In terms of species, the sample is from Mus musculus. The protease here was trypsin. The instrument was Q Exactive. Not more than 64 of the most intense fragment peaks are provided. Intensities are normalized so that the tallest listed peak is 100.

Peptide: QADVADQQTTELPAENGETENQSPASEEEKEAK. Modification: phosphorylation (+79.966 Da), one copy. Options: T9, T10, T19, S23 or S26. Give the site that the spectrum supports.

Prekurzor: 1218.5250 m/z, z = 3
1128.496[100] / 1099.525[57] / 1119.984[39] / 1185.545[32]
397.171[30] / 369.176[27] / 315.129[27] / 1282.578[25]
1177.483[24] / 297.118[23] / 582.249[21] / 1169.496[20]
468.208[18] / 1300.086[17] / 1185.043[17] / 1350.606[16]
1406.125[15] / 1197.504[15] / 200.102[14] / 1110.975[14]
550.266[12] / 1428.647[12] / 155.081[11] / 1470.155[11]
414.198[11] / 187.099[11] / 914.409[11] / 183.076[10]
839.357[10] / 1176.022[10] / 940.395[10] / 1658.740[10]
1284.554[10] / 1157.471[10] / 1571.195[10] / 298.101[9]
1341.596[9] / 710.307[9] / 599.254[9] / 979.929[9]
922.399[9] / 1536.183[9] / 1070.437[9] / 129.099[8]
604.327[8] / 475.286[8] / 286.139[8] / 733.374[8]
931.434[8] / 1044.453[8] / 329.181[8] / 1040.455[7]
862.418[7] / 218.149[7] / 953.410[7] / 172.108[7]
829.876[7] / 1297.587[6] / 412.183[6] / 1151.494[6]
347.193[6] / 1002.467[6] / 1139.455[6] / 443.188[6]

Site = S26; peptide = QADVADQQTTELPAENGETENQSPAS[+79.9663]EEEKEAK. When tested against y10^2 at 599.254 and y10 at 1197.504, the placement at S26 holds and the placement at S23 does not. Compatible with y10^2 at 599.254 and y10 at 1197.504: S26. Not compatible: T19. Ion(s) y10^2 at 599.254, y21^2 at 1177.483 and y10 at 1197.504: match for S26, no match for T10.

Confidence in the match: 99%
Annotated peaks: y21-H3PO4^2 (1128.50), y10-H3PO4 (1099.53), y22-H3PO4^2 iso1 (1185.55), b4-NH3 (397.17), b3 (315.13), b12-H2O (1282.58), y21^2 (1177.48), b3-H2O (297.12), b6-H2O (582.25), b11-H2O (1169.50), b5-NH3 (468.21), y24-H3PO4^2 (1300.09), y22-H3PO4^2 (1185.04), y25-H3PO4^2 (1350.61), y10 (1197.50), b2 (200.10), y10-H3PO4^2 (550.27), y13-H3PO4 (1428.65), b4 (414.20), b2-NH3 (183.08), b8-NH3 (839.36), b9-NH3 (940.40), y15-H3PO4 (1658.74), b3-NH3 (298.10), b7-H2O (710.31), y10^2 (599.25), y18-H3PO4^2 (979.93), y28-H3PO4^2 (1536.18), y5 (604.33), y4 (475.29), internal ADV (286.14), y6 (733.37), y8-H3PO4 (931.43), y19-H3PO4^2 (1044.45), y3-H2O (329.18), b10-H2O (1040.46), y7 (862.42), y2 (218.15), a2 (172.11), y15-H3PO4^2 (829.88), internal PAEN (412.18), y3 (347.19), y9-H3PO4 (1002.47), internal ADQQ (443.19)